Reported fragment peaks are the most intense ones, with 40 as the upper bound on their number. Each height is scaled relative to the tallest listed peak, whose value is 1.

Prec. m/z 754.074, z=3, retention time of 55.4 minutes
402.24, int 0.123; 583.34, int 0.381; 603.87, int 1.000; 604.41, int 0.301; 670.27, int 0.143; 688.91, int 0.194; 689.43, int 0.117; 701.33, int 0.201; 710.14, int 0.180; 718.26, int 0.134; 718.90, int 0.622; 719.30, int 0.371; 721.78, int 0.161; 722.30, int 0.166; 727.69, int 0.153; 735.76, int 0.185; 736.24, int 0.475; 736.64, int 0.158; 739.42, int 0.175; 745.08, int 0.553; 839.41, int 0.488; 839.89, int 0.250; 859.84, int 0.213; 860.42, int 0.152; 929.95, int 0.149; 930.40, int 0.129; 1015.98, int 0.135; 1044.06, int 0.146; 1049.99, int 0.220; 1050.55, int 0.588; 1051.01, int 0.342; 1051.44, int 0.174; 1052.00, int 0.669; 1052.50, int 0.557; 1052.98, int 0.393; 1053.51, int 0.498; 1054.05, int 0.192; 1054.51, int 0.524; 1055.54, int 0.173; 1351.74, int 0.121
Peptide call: [TMTpro]-YDSPTADGSK[TMTpro]VEGIGR, probability 0.90
Formula: C85[13C]14H160N22[15N]4O33 | Matched intensity: 25% | Bonds covered: 4 of 15 | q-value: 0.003 | Taxon: Streptomyces formicae | Observed mass: 2259.200 Da | Residues the ladder does not order: Y1-D2, P4-D7, G8-E12, G13-R16
Ion assignments: 402.24: y4; 583.34: b2; 603.87: y9(2+); 670.27: b3; 839.41: y14(2+); 929.95: b12(2+); 1054.51: b7; 1055.54: b7+i

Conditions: The specimen is from Streptomyces formicae. The sample: material: whole-cell biomass; medium: SFM agar; time: 5 days growth. The peptides come from proteins digested with trypsin. The peptide ions were fragmented by CID; the mass spectrometer was Orbitrap Eclipse. The fragment scans are low resolution (about ±0.5 m/z).